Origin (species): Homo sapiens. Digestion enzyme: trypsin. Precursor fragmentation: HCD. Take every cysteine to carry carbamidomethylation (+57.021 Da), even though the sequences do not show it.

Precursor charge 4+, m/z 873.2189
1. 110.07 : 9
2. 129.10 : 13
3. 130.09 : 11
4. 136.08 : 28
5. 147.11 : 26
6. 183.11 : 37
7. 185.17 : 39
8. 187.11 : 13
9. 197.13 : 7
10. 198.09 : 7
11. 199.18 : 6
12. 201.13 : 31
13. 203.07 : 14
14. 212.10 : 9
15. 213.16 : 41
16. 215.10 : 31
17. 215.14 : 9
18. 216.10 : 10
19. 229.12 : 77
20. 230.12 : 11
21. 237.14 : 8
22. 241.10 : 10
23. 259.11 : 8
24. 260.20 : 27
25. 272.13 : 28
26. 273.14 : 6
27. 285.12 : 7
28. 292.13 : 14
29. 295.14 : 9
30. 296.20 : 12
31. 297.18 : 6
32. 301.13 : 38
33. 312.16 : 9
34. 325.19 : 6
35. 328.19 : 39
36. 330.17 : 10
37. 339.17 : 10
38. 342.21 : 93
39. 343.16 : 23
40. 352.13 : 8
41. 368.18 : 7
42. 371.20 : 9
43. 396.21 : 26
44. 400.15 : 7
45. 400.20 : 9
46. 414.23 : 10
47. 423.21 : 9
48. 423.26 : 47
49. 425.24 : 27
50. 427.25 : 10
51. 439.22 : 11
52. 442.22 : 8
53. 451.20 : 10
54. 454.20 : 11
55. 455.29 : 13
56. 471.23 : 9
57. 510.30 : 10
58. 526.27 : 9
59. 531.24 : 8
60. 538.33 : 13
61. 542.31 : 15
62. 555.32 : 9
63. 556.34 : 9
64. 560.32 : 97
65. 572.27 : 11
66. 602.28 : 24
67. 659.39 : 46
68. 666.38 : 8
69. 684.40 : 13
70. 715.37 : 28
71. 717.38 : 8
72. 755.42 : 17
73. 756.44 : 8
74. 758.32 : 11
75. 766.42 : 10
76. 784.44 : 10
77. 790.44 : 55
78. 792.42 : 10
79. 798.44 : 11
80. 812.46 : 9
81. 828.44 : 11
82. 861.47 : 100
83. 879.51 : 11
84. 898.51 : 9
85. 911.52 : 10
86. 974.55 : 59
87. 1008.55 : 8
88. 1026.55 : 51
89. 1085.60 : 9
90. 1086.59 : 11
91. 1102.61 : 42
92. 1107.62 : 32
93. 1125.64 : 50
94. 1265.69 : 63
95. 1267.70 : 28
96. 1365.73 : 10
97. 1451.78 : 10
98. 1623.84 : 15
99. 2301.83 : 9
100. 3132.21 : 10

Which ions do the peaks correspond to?
m/z 147.11: y1 +K
m/z 260.20: y2 +I
m/z 423.26: y3 +Y
m/z 560.32: y4 +H
m/z 659.39: y5 +V
m/z 790.44: y6 +M
m/z 861.47: y7 +A
m/z 974.55: y8 +I
m/z 1102.61: y9 +Q
m/z 1265.69: y10 +Y
m/z 1451.78: y12 +SV
m/z 229.12: b2 +LD
m/z 342.21: b3 +L
m/z 455.29: b4 +L
m/z 556.34: b5 +T
m/z 684.40: b6 +Q
m/z 812.46: b8 +AG
m/z 911.52: b9 +V
m/z 1026.55: b10 +D
m/z 129.10: y1-H2O
m/z 130.09: y1-NH3
m/z 542.31: y4-H2O
m/z 1085.60: y9-NH3
m/z 717.38: y12-H2O++
m/z 538.33: b5-H2O
m/z 1008.55: b10-H2O
m/z 1107.62: b11-H2O
m/z 201.13: a2
m/z 185.17: int. VI-CO
m/z 187.11: int. SV
m/z 197.13: int. LT-H2O
m/z 198.09: int. SQ-H2O
m/z 203.07: int. DS
m/z 213.16: int. VI
m/z 215.10: int. VD
m/z 215.14: int. LT
m/z 216.10: int. SQ
m/z 237.14: int. VH
m/z 241.10: int. GNS-H2O
m/z 259.11: int. GNS
m/z 272.13: int. GVD
m/z 273.14: int. HY-CO
m/z 292.13: int. YQ
m/z 301.13: int. HY
m/z 328.19: int. DVI
m/z 343.16: int. AGVD
m/z 368.18: int. MVH
m/z 371.20: int. GVDV
m/z 400.20: int. VHY
m/z 439.22: int. AMVH
m/z 531.24: int. MVHY
m/z 110.07: imm(H)
m/z 136.08: imm(Y)

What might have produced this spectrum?
LDLLTQAGVDVIVLDSSQGNSVYQIAMVHYIK, confident